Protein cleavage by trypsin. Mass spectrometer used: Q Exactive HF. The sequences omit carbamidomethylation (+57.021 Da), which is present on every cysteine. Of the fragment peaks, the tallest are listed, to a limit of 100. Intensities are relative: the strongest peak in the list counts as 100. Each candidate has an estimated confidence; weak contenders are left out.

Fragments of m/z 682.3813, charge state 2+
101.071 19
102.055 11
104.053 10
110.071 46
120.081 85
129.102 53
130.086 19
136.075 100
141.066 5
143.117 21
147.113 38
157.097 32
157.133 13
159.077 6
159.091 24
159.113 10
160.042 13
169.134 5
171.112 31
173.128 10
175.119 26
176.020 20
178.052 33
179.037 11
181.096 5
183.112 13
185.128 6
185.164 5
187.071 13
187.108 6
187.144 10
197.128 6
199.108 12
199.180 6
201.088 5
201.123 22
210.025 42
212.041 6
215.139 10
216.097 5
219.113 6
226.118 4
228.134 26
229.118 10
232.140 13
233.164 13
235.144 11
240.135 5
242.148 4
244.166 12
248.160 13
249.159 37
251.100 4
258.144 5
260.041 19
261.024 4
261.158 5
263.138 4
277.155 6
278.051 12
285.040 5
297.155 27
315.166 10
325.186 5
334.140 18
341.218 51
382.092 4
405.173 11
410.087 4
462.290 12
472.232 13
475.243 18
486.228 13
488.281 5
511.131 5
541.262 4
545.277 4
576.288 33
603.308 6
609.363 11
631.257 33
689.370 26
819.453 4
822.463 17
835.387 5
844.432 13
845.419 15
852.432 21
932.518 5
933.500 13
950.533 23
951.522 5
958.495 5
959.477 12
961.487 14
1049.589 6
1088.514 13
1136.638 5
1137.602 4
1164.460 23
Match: VGASVQNVFTITK 0.99
Mods: none | Molecular formula: C61H102N16O19 | Calculated mass: 1362.7507 Da | Error: -2.0 ppm | Explained intensity: 28% | Cleavages seen: 9 of 12 | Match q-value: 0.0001
Matched peaks: 101.071 -> immonium Q, 120.081 -> immonium F, 129.102 -> a_2, 130.086 -> y_1-NH3, 147.113 -> y_1, 157.097 -> b_2, 216.097 -> internal GAS, 228.134 -> b_3, 240.135 -> internal ASV-H2O, 248.160 -> y_2, 258.144 -> internal ASV, 297.155 -> b_4-H2O, 315.166 -> b_4, 462.290 -> y_4, 609.363 -> y_5, 822.463 -> y_7, 932.518 -> y_8-H2O, 933.500 -> y_8-NH3, 950.533 -> y_8, 1049.589 -> y_9, 1136.638 -> y_10